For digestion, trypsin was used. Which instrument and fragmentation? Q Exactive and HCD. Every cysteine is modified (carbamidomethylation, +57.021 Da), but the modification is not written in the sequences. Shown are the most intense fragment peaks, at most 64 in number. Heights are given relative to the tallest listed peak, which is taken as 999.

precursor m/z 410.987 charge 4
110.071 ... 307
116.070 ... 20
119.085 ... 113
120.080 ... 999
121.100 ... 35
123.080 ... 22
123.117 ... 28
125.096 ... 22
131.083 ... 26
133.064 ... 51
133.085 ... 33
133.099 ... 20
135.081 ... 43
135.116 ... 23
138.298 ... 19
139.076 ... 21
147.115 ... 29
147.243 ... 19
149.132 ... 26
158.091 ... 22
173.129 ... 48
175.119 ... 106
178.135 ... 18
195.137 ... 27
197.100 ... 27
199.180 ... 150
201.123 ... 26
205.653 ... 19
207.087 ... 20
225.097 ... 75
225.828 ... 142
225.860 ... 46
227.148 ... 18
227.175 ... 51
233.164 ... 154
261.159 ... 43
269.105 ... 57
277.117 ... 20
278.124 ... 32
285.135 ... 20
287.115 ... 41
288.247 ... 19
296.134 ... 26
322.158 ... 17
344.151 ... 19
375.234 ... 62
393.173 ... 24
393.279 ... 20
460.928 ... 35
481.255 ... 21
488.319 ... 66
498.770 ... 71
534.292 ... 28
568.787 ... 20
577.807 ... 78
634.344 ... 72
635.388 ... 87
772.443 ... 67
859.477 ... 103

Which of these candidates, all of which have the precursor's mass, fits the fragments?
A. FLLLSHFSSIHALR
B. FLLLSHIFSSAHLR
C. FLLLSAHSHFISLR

Choice C, FLLLSAHSHFISLR.

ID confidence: almost certain
Annotated peaks:
Imm-F 120.080
Imm-H 110.071
a2 233.164
int. LL-CO 199.180
y1 175.119
y7 859.477
y5 635.388
y10 2+ 577.807
int. HS 225.097
y11 2+ 634.344
y8 2+ 498.770
y6 772.443
y4 488.319
y3 375.234
int. LL 227.175
int. LS-CO 173.129
b2 261.159
y12 3+ 460.928
int. SAH-H2O 278.124
y9 2+ 534.292
int. LS 201.123
int. SAH 296.134
y1-NH3 158.091
int. HS-H2O 207.087
int. HF 285.135